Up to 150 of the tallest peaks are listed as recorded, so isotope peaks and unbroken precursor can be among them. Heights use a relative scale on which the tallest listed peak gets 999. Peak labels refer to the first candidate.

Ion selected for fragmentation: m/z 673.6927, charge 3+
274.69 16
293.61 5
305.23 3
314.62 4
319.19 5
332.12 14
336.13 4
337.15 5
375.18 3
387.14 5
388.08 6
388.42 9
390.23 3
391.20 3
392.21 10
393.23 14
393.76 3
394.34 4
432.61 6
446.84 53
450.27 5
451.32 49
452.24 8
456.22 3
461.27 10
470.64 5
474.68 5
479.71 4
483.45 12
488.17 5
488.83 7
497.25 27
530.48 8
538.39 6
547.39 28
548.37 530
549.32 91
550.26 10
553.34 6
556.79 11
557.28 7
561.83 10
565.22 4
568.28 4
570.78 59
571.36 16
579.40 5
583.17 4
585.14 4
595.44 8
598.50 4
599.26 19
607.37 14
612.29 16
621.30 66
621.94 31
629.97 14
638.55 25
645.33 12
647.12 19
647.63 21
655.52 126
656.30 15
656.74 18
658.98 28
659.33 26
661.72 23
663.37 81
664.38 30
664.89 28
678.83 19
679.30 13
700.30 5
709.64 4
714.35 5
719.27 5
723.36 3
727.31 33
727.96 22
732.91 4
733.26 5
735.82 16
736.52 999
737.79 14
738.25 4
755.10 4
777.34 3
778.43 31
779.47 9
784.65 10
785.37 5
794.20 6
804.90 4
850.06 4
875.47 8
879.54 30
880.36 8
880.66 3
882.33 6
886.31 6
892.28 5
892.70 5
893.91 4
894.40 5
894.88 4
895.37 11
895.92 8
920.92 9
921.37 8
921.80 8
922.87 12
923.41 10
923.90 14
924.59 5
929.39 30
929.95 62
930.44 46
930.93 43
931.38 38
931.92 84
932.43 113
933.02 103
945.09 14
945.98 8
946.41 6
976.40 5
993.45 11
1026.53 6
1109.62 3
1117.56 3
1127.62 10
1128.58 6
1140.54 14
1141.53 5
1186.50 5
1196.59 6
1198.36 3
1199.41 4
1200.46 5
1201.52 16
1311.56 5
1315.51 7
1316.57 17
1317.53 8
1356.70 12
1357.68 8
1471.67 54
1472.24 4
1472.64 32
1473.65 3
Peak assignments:
| m/z | ion |
|---|---|
| 451.32 | y1 |
| 548.37 | y2 |
| 663.37 | y3 |
| 778.43 | y4 |
| 879.54 | y5 |
| 446.84 | b6²⁺ |
| 497.25 | b7²⁺ |
| 570.78 | b8²⁺ |
| 621.30 | b9²⁺ |
| 1471.67 | b11 |
| 736.52 | b11²⁺ |
| 727.31 | b11-H2O²⁺ |
| 452.24 | y1 iso1 |
| 549.32 | y2 iso1 |
| 664.38 | y3 iso1 |
| 779.47 | y4 iso1 |
| 880.36 | y5 iso1 |
Top hit: (tmtpro)-RGSGTETFTDDPK(tmtpro) (99%)
PTMs: a TMTpro tag on the N-terminus and a TMTpro tag on K13; Chemical formula: C74[13C]14H141N19[15N]4O30; Intensity explained: 55%; Bond coverage: 7 of 12; Protein: Xaa-Pro dipeptidyl-peptidase C-terminal domain-containing protein (KY5_7108, A0A291QKT7); Residues: 428-440; Precursor neutral mass: 2018.056 Da

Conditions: Material from Streptomyces formicae was analysed. Sample conditions: material: whole-cell biomass; medium: SFM agar; time: 5 days growth. Cleaved with trypsin. Instrument used: Orbitrap Eclipse. Fragmentation used: CID. MS2 resolution: low (0.5 m/z tolerance).